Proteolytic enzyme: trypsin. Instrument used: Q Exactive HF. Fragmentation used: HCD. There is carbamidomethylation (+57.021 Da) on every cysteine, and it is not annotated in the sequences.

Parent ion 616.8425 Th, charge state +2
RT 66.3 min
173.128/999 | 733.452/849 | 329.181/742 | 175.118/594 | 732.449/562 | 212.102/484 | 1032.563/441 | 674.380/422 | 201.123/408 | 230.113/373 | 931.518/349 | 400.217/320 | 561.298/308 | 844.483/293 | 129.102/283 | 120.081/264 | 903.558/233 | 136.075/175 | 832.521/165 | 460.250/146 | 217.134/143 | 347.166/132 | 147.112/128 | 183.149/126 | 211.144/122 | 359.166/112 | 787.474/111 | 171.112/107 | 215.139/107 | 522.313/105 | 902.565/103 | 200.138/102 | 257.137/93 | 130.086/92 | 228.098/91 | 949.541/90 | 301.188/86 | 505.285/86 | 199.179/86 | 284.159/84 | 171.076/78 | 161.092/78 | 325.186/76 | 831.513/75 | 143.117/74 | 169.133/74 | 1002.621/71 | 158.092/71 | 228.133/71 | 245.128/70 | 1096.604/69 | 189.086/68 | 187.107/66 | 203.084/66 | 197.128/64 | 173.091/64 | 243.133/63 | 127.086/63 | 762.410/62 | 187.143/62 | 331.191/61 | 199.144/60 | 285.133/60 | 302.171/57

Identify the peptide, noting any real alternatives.
SLTSGLLTIGDR [99%]

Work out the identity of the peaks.
173.128 a(2), 329.181 y(6)-NH3++, 175.118 y(1), 1032.563 y(10), 674.380 y(6), 201.123 b(2), 931.518 y(9), 561.298 y(5), 844.483 y(8), 460.250 y(4), 347.166 y(3), 171.112 internal-GL, 215.139 internal-LT, 284.159 b(3)-H2O, 171.076 internal-TS-H2O, 161.092 internal-TS-CO, 143.117 internal-GL-CO, 158.092 y(1)-NH3, 189.086 internal-TS, 197.128 internal-LT-H2O, 187.143 internal-LT-CO, 302.171 b(3)

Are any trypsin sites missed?
It has none.